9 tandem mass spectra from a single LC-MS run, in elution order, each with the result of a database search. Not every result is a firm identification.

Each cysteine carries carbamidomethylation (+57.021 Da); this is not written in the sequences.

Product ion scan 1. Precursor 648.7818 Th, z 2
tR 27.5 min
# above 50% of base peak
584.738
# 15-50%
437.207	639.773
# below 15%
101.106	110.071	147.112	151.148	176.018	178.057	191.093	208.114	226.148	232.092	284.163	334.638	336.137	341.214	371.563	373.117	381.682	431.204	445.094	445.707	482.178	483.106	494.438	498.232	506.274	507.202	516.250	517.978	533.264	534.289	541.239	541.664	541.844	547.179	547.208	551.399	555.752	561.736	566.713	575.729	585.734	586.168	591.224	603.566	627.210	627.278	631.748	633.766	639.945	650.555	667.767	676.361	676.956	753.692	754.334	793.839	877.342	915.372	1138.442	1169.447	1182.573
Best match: unidentified

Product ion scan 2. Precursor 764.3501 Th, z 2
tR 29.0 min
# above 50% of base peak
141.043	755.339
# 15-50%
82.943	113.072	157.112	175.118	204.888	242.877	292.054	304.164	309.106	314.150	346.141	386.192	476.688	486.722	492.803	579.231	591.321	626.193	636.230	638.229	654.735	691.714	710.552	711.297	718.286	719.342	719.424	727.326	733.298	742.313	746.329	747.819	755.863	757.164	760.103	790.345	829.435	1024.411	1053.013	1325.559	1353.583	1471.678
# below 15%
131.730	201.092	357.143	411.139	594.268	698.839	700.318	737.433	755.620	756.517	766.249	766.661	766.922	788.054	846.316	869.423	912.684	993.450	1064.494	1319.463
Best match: EALQDTEAGSTVER + a sodium ion in place of a proton (+21.982 Da) (site open), probability 25% / something unlisted, probability 75%
Identified fragments: 755.339 (precursor-H2O^2), 304.164 (y2), 175.118 (y1), 579.231 (b5), 591.321 (y5), 1024.411 (b10), 1353.583 (b13), 1064.494 (y10)

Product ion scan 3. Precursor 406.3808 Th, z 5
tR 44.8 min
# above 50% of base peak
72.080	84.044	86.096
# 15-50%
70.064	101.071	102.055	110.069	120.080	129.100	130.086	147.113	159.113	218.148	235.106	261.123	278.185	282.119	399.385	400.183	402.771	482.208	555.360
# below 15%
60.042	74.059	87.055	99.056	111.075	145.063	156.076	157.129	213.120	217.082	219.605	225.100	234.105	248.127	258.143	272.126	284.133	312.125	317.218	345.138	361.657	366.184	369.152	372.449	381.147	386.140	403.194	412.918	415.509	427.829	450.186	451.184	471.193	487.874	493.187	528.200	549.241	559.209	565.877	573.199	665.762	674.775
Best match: GSHSPTLDFQNDTSGEVAK and a potassium ion in place of a proton (+37.956 Da), position not fixed by the fragments, probability 40% / something unlisted, probability 60%
Identified fragments: 84.044 (immonium E-H2O), 86.096 (immonium L/I), 72.080 (immonium V), 70.064 (immonium P), 218.148 (y2), 130.086 (y1-NH3), 120.080 (immonium F), 102.055 (immonium E), 110.069 (immonium H), 402.771 (precursor-H2O^5), 101.071 (immonium Q), 147.113 (y1), 282.119 (b3), 159.113 (y3^2), 87.055 (immonium N), 369.152 (b4), 317.218 (y3), 674.775 (y12^2), 471.193 (y9-NH3^2), 74.059 (y1^2), 225.100 (SH internal), 284.133 (b6^2), 145.063 (b2), 549.241 (b6-H2O), 665.762 (y12-H2O^2)

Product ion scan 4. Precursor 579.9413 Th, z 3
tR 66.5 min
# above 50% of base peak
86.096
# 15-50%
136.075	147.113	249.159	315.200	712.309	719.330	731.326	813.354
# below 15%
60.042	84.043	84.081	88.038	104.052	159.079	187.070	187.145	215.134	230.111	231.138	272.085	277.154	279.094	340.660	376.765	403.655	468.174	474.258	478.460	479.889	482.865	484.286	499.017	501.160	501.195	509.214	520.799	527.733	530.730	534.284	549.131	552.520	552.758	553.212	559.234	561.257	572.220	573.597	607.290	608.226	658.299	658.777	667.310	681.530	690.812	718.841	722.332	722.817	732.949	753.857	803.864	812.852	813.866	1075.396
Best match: LYELDSDIHLADPAK and a calcium ion in place of two protons (+37.947 Da), position not fixed by the fragments, probability 25% / something unlisted, probability 75%
Identified fragments: 86.096 (immonium L/I), 136.075 (immonium Y), 249.159 (a2), 731.326 (y13^2), 147.113 (y1), 315.200 (y3), 712.309 (b12^2), 277.154 (b2), 84.081 (immonium K-NH3), 722.332 (y13-H2O^2), 84.043 (immonium E-H2O), 812.852 (y14^2), 722.817 (y13-NH3^2), 552.758 (y10^2), 187.070 (AD internal), 88.038 (immonium D), 658.299 (y12-NH3^2), 803.864 (y14-H2O^2)

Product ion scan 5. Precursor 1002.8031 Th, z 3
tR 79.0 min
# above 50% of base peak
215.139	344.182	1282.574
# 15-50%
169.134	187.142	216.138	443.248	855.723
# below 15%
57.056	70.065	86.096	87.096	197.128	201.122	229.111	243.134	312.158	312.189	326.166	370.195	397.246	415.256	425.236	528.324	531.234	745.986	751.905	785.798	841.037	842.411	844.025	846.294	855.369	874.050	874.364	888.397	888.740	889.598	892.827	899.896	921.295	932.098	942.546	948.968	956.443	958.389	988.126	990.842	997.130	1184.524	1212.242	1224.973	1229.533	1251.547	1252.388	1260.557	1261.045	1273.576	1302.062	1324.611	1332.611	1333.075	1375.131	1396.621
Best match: TIEVPVGTTVTFDNTSSIGHSVTAYEDK with a calcium ion in place of two protons (+37.947 Da) (unlocalised), probability 40% / something unlisted, probability 60%
Identified fragments: 344.182 (b3), 215.139 (b2), 1282.574 (y24^2), 187.142 (a2), 443.248 (b4), 1396.621 (y26^2), 1273.576 (y24-H2O^2), 415.256 (a4), 86.096 (immonium L/I), 1184.524 (y22^2), 997.130 (precursor-NH3^3), 425.236 (b4-H2O), 197.128 (b2-H2O), 70.065 (immonium P), 243.134 (IE internal), 201.122 (TV internal), 326.166 (b3-H2O)

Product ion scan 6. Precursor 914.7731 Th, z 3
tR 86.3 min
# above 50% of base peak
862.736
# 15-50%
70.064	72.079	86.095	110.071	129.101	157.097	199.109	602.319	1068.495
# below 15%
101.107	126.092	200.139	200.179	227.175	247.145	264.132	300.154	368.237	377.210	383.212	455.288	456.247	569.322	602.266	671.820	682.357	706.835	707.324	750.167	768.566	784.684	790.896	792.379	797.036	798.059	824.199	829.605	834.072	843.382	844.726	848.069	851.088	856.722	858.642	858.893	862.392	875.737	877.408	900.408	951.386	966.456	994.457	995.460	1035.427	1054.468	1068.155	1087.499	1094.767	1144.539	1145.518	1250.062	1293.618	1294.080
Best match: GVPTTLWTYYHAGILDNTDPDTAAK + a sodium ion in place of a proton (+21.982 Da) (site open), probability 40% / something unlisted, probability 60%
Identified fragments: 129.101 (a2), 157.097 (b2), 86.095 (immonium L/I), 70.064 (immonium P), 72.079 (immonium V), 602.319 (y6), 110.071 (immonium H), 300.154 (PTT internal), 569.322 (b6), 1087.499 (y19^2), 994.457 (y18^2), 1293.618 (y23^2), 862.392 (y16^2), 456.247 (b5), 101.107 (immonium K), 200.139 (y2-H2O)

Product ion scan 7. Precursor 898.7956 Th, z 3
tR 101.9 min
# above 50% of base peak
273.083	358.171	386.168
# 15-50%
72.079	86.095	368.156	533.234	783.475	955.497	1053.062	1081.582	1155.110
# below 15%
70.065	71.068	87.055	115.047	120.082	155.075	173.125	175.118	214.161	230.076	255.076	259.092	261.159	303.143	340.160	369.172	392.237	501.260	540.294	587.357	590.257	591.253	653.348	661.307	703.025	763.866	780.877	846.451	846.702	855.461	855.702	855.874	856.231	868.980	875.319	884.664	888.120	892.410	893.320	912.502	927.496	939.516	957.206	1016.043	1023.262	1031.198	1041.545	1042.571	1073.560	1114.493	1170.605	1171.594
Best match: (carb)-DNLFGPVGDRPITVEEEPVLDAIR, probability 35% / something unlisted, probability 65%
Identified fragments: 386.168 (b3), 273.083 (b2), 358.171 (a3), 1081.582 (y20^2), 783.475 (y7), 1155.110 (y21^2), 533.234 (b4), 86.095 (immonium L/I), 72.079 (immonium V), 1053.062 (y19^2), 368.156 (b3-H2O), 87.055 (immonium N), 261.159 (LF internal), 175.118 (y1), 868.980 (y15^2), 587.357 (y5), 259.092 (EE internal), 120.082 (immonium F), 70.065 (immonium P), 590.257 (b5), 912.502 (y8), 1041.545 (y9), 392.237 (y7^2), 1170.605 (y10), 255.076 (b2-H2O)

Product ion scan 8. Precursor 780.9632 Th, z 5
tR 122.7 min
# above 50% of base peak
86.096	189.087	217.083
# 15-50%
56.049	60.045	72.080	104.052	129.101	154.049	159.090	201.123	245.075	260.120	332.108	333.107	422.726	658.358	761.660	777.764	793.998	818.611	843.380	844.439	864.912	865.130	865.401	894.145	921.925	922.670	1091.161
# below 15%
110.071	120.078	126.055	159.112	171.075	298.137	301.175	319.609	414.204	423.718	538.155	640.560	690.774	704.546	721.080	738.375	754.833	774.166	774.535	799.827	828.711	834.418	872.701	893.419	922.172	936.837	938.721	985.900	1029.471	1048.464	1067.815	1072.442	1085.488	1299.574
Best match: not identified

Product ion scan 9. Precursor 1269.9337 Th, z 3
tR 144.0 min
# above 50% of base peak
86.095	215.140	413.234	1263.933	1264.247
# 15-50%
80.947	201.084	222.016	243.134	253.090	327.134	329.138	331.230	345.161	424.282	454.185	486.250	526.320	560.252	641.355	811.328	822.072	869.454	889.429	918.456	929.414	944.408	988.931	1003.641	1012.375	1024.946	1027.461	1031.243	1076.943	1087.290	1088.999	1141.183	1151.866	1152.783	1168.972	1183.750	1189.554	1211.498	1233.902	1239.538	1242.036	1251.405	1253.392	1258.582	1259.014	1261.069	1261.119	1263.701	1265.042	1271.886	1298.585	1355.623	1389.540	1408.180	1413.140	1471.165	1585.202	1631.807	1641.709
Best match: ELLGLDDIDDILGQIDEAAEMNVEQLEQEAEAIK plus a potassium ion in place of a proton (+37.956 Da), site not determined, probability 40% / something unlisted, probability 60%
Identified fragments: 86.095 (immonium L/I), 1264.247 (precursor-NH3^3), 215.140 (a2), 1263.933 (precursor-H2O^3), 413.234 (b4), 243.134 (b2), 331.230 (y3), 641.355 (b6), 1641.709 (y29^2), 1242.036 (y22^2), 1631.807 (y14), 869.454 (b8), 1298.585 (y23^2), 526.320 (b5)

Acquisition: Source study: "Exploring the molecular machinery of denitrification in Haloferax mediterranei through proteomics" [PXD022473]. Sample source (organism): Haloferax mediterranei ATCC 33500. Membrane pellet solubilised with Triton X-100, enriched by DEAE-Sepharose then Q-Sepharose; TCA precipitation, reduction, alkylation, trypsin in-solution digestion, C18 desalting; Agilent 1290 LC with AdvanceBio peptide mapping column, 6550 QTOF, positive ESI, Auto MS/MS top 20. Digest: trypsin. Method used for fragmentation: CID.